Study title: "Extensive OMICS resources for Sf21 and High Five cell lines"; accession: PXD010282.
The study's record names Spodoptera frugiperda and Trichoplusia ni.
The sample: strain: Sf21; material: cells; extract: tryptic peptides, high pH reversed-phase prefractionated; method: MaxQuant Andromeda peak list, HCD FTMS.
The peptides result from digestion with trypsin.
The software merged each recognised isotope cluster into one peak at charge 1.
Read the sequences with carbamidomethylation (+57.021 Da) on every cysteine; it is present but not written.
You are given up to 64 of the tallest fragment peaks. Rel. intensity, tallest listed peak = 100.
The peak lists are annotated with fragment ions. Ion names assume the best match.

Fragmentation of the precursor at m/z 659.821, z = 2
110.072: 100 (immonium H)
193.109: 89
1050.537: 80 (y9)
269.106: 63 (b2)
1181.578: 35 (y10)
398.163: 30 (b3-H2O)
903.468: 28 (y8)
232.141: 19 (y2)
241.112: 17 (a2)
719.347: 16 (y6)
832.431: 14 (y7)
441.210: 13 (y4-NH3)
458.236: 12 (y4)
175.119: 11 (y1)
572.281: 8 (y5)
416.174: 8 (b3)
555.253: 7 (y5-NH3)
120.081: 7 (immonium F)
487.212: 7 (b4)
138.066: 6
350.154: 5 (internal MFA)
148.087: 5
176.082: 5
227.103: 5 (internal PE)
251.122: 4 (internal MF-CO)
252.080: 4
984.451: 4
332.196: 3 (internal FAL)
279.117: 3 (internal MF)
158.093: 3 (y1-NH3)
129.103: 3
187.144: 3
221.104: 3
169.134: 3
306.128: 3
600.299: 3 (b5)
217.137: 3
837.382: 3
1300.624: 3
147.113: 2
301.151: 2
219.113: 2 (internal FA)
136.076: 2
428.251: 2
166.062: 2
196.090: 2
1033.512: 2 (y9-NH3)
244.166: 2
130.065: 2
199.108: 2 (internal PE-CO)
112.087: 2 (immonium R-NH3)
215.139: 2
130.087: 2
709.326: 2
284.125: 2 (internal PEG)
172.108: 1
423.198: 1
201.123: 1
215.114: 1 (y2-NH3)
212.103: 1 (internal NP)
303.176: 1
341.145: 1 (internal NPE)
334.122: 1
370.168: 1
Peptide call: HMFALFNPEGR
Chance of being right: 0.99
Chemical formula: C60H87N17O15S; Cleavages seen: 9 of 10; Neutral mass: 1317.627 Da; Order not fixed by the main ion series: P8-E9